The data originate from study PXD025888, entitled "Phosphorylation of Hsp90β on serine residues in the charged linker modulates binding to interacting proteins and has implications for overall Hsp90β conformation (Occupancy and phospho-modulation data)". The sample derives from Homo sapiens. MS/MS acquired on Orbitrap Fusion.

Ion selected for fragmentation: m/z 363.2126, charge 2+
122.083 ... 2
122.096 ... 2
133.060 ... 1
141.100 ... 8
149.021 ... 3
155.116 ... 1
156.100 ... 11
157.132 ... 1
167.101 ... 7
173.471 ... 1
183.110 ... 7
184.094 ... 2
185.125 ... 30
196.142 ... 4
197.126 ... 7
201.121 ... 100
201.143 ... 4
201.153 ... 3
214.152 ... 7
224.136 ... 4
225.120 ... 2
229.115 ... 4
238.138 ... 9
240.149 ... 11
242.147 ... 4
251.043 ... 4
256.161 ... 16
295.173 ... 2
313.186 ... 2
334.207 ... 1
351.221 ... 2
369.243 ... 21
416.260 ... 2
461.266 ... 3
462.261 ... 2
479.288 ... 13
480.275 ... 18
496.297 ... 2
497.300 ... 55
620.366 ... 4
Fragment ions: {"185.13": "y1 +R(+10.01)", "256.16": "y2 +A", "369.24": "y3 +I", "497.30": "y5 +GA", "229.12": "b2 +DI", "480.28": "y5-NH3", "201.12": "a2", "242.15": "internal IGA", "313.19": "internal GAIA"}
Call: DIGAIAR(+10.01)
Estimated confidence: uncertain
Not ruled out: DLGALAR(+10.01) [uncertain]